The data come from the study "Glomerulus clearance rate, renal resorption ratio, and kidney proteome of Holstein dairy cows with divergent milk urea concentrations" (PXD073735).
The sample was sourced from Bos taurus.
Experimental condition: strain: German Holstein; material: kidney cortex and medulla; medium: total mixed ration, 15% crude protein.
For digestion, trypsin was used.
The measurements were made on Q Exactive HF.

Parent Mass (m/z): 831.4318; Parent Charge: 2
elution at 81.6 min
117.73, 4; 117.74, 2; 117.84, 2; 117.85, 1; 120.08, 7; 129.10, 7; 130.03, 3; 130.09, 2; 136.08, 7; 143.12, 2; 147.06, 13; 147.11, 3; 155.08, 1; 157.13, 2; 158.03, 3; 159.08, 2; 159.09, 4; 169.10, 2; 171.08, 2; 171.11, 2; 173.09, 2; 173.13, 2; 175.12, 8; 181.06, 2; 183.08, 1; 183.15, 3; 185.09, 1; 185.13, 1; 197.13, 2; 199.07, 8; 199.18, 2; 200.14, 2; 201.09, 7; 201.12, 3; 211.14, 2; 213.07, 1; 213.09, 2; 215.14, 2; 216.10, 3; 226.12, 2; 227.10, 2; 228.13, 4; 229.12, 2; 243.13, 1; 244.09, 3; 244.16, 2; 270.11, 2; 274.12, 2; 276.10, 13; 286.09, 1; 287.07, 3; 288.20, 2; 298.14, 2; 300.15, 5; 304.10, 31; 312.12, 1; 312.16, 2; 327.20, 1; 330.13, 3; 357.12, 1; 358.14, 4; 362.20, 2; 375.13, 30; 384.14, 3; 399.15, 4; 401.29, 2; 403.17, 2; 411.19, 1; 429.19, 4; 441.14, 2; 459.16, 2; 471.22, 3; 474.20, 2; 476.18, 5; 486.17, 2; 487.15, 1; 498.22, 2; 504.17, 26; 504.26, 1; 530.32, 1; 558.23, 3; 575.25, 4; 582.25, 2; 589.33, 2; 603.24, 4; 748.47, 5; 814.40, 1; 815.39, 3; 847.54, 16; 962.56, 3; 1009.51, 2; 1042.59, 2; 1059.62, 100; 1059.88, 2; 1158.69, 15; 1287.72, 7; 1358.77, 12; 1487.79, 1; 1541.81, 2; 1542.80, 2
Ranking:
* C(pam)EAEVPDVSFLLLR: high, 99%
PTMs: propionamide on C1
Elemental formula: C74H120N18O23S
Theoretical neutral mass: 1660.8494 Da
Precursor error: -0.2 ppm
Protein: Alpha-1B-glycoprotein (A1BG, Q2KJF1)
Position in protein: 431-444
Peak annotations:
y1	175.12
y2	288.20
y3	401.29
y6	748.47
y7	847.54
y8	962.56
y9	1059.62
y9++	530.32
y10	1158.69
y11	1287.72
y12	1358.77
y13	1487.79
b2	304.10
b3	375.13
b4	504.17
b5	603.24
y9-NH3	1042.59
b2-H2O	286.09
b3-H2O	357.12
b4-H2O	486.17
a1	147.06
a2	276.10
a4	476.18
a5	575.25
EA-CO internal	173.09
EA-H2O internal	183.08
PD-CO internal	185.09
VP internal	197.13
EA internal	201.09
EV-CO internal	201.12
PD internal	213.09
EV internal	229.12
AEV internal	300.15
EAE-H2O internal	312.12
VPD internal	312.16
EAE internal	330.13
imm(F)	120.08